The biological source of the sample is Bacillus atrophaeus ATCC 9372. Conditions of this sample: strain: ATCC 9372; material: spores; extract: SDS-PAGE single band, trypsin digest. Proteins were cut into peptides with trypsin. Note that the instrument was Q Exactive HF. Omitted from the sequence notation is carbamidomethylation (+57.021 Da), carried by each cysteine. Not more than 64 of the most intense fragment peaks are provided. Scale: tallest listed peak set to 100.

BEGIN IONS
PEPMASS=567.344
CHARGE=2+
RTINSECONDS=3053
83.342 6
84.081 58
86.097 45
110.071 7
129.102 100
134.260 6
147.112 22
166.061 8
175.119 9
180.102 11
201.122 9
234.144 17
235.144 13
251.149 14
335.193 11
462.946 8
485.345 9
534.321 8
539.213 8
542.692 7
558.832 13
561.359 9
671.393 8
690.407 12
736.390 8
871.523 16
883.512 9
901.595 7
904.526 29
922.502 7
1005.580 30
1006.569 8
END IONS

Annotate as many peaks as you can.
{"y1": 147.112, "y2": 234.144, "y3": 335.193, "y5": 561.359, "y6": 690.407, "y8": 904.526, "y9": 1005.580, "y1-H2O": 129.102, "b8-NH3": 883.512, "p-NH3(2+)": 558.832, "immonium K-NH3": 84.081, "immonium L/I": 86.097}

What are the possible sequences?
{"KTTIELITSK": "almost certain"}